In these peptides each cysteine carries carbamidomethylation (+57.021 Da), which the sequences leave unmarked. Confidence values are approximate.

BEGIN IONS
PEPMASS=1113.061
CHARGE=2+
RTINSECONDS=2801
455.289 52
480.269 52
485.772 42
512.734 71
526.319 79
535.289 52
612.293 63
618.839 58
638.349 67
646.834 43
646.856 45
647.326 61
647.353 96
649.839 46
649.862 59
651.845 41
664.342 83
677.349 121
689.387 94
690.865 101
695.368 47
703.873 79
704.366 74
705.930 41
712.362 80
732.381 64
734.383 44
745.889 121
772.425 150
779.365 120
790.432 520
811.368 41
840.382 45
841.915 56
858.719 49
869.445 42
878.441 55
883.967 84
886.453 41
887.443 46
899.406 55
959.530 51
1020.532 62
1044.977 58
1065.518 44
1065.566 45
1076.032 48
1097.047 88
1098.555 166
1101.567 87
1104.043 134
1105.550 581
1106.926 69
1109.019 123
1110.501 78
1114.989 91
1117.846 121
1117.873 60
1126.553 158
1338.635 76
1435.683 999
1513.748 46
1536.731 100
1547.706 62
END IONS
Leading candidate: LIVEAYTPPDPGPYPQDQPK (prob. 90%)
Calculated mass: 2224.1052 Da
Backbone bonds with an ion: 7 of 19
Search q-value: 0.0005
Precursor neutral mass: 2224.107 Da
Labelled peaks:
| m/z | ion |
|---|---|
| 455.289 | b4 |
| 526.319 | b5 |
| 612.293 | y11-18(2+) |
| 689.387 | b6 |
| 712.362 | y6 |
| 772.425 | b7-18 |
| 790.432 | b7 |
| 1104.043 | precursor-18(2+) |
| 1126.553 | y10 |
| 1338.635 | y12 |
| 1435.683 | y13 |
| 1513.748 | b14 |
| 1536.731 | y14 |

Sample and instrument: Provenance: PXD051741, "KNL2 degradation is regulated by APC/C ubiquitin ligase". Source species: Arabidopsis thaliana. Sample details: extract: IgG bead affinity purification, in-gel tryptic digest. Digestion was done with trypsin. MS/MS acquired on maXis.